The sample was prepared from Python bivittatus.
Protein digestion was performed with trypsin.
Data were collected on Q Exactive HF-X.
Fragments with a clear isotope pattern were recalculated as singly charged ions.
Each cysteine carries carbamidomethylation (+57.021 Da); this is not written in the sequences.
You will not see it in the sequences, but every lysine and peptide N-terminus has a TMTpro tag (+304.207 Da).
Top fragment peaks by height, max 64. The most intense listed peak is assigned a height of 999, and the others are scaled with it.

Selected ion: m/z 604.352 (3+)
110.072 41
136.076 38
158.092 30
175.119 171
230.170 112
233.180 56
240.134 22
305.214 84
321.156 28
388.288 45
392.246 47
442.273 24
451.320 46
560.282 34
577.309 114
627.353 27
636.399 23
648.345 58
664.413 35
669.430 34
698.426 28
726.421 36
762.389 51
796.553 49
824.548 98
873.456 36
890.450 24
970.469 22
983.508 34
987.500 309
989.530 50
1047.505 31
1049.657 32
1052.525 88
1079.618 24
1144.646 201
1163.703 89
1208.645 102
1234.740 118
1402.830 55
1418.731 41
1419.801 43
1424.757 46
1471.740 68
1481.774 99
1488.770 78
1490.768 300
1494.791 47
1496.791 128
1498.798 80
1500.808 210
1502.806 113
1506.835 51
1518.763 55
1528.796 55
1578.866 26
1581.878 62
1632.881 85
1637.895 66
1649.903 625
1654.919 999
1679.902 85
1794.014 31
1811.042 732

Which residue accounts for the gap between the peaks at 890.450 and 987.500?
Subtraction gives 97.050, which matches the residue mass of proline (P) (97.053).

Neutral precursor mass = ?
That works out to 1810.034 Da: (m/z − 1.00728) × 3.

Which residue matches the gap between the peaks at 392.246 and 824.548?
The difference is 432.302, which corresponds to lysine (K) with a TMTpro tag, residue mass 432.302.

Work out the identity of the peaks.
175.119 is y1, 577.309 is y5, 648.345 is y6, 762.389 is y7, 890.450 is y8, 987.500 is y9, 1419.801 is y10, 392.246 is b1, 824.548 is b2, 1049.657 is b4, 1163.703 is b5, 1234.740 is b6, 1402.830 is b8, 158.092 is y1-NH3, 321.156 is y2-NH3, 560.282 is y5-NH3, 970.469 is y9-NH3, 796.553 is a2, 1811.042 is parent, 240.134 is internal-APA, 136.076 is imm(Y), 305.214 is cleaved tag

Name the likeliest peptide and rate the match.
SKPQNAPAAYR, probability 99%

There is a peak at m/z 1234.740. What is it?
Identity of m/z 1234.740: b6 - the first 6 residues (SKPQNA), charge 1+.

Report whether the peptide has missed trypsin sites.
The peptide contains none.